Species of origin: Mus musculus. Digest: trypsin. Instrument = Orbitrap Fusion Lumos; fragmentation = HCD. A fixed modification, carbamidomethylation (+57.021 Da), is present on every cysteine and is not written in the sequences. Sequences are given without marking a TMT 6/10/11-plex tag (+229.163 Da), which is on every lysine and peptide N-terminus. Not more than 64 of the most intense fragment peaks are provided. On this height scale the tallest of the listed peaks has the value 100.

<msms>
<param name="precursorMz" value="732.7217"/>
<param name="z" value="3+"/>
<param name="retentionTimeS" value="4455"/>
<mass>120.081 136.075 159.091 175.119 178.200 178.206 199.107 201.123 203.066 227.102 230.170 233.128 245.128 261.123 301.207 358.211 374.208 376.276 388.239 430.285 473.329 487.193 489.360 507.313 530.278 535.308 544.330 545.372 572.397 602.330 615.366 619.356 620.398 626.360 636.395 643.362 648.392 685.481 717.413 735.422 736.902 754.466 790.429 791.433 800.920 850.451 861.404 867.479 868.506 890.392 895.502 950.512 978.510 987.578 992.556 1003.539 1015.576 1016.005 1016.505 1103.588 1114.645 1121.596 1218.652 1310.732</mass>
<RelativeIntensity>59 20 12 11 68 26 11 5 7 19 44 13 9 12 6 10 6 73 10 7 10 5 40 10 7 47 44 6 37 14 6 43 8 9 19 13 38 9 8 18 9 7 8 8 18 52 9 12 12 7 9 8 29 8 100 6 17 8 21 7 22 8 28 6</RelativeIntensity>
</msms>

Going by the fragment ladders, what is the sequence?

Converting the precursor at m/z 732.7217 (3+) to neutral mass gives 2195.143 Da.

y ions in order from the C-terminus, measured from water plus a proton (19.018):
y1 175.119: +156.101 = R
y 619.356: +444.237 = a gap, not read here
y 895.502: +276.146 = a gap that fits L/I + Y (order open)
y 992.556: +97.054 = P
y 1121.596: +129.040 = E
y 1218.652: +97.056 = P
Remainder from the last y ion to MH+: 977.50 = a gap, not read here

The b ladder begins at 1.007 (a proton) and is read from the N-terminus:
b1 301.207: +300.200 = A with the terminal +229.16
b2 388.239: +87.032 = S
b3 535.308: +147.069 = F
b4 648.392: +113.084 = L/I
b5 735.422: +87.030 = S
b6 850.451: +115.029 = D
b7 978.510: +128.059 = Q

Partial sequence: ASFLSDQPEP<gap 276.146><gap 444.237>R. I and L are not distinguished.

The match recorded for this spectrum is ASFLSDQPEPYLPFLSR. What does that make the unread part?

Gap 276.146 -> YL (276.147)
Gap 444.237 -> PFLS (444.237)
The peptide's calculated mass is 2195.147 Da.

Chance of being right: 0.99
Assignments: [(175.119, "y1"), (619.356, "y5"), (895.502, "y7"), (992.556, "y8"), (1121.596, "y9"), (1218.652, "y10"), (301.207, "b1"), (388.239, "b2"), (535.308, "b3"), (648.392, "b4"), (735.422, "b5"), (850.451, "b6"), (978.510, "b7"), (358.211, "y3-NH3"), (602.330, "y5-NH3"), (1103.588, "y9-H2O"), (717.413, "b5-H2O"), (507.313, "a3"), (620.398, "a4"), (950.512, "a7"), (199.107, "internal-PE-CO"), (201.123, "internal-LS"), (203.066, "internal-SD"), (227.102, "internal-PE"), (233.128, "internal-PY-CO"), (245.128, "internal-PF"), (261.123, "internal-PY"), (374.208, "internal-PYL"), (120.081, "immonium F"), (136.075, "immonium Y"), (230.170, "intact tag")]